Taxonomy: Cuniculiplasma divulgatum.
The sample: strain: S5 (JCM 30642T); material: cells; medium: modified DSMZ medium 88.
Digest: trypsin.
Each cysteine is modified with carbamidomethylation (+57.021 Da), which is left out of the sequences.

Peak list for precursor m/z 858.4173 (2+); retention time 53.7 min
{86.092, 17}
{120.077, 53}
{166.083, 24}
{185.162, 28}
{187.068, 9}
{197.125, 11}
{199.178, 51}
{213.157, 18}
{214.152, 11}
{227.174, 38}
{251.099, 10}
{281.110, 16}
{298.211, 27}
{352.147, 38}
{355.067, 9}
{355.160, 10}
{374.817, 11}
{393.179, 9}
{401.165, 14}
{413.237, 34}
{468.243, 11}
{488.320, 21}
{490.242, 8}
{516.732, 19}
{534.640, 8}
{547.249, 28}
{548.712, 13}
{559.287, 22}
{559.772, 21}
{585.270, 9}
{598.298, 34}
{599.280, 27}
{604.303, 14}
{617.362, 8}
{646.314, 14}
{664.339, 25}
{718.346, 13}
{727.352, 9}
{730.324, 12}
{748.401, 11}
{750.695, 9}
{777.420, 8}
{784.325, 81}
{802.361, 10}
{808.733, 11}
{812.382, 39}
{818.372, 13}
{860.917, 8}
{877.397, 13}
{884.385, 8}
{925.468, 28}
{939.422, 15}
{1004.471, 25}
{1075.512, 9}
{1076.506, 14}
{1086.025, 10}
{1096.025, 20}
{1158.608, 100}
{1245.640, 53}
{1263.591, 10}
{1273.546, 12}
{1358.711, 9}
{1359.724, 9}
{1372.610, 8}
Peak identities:
y3 +MDK: 393.179
y6 +SAI: 664.339
y7 +I: 777.420
y10(2+) +PDE: 559.772
b5: 598.298
b8 +PDE: 939.422
y5-H2O: 559.287
y6-H2O: 646.314
y9-NH3: 1004.471
Possible peptides:
1) NREPTPDEISAIMDK [fairly high]
Chemical formula: C71H118N20O27S
Calculated mass: 1714.8196 Da
Intensity explained: 13%
Bond coverage: 4 of 14
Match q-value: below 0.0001
Protein match: DNA-directed RNA polymerase subunit Rpo10 (rpo10, A0A1N5VST0)
Protein positions: 32-46
Protein's organism: Cuniculiplasma divulgatum
Neutral mass: 1714.820 Da